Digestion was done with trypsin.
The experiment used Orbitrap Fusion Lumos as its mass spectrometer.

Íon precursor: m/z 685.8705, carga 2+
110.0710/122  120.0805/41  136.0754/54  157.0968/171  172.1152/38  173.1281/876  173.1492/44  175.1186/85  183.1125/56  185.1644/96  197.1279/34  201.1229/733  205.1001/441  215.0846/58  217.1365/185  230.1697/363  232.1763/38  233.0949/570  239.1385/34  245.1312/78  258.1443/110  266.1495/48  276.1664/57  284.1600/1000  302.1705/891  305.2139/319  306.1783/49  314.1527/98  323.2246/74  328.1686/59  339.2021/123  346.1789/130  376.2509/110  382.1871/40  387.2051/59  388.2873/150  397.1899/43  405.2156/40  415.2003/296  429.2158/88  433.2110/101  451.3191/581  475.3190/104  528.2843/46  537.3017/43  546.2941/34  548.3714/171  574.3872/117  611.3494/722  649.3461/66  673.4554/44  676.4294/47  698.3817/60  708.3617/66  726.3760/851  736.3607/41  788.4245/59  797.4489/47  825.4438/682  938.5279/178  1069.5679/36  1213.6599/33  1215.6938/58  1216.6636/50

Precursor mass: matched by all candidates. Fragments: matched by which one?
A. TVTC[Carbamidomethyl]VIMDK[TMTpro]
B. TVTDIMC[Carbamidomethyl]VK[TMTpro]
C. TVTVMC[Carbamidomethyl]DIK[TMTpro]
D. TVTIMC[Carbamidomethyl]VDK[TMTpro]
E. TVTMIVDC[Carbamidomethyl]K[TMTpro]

Answer: E

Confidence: 99%
Fragment ions:
451.3191: y1+
611.3494: y2+
726.3760: y3+
825.4438: y4+
938.5279: y5+
1069.5679: y6+
201.1229: b2+
302.1705: b3+
433.2110: b4+
546.2941: b5+
708.3617: y3-H2O+
183.1125: b2-H2O+
284.1600: b3-H2O+
415.2003: b4-H2O+
528.2843: b5-H2O+
173.1281: a2+
405.2156: a4+
205.1001: internal TM-CO
215.0846: internal TM-H2O
217.1365: internal MI-CO
233.0949: internal TM
245.1312: internal MI
328.1686: internal TMI-H2O
346.1789: internal TMI
305.2139: whole tag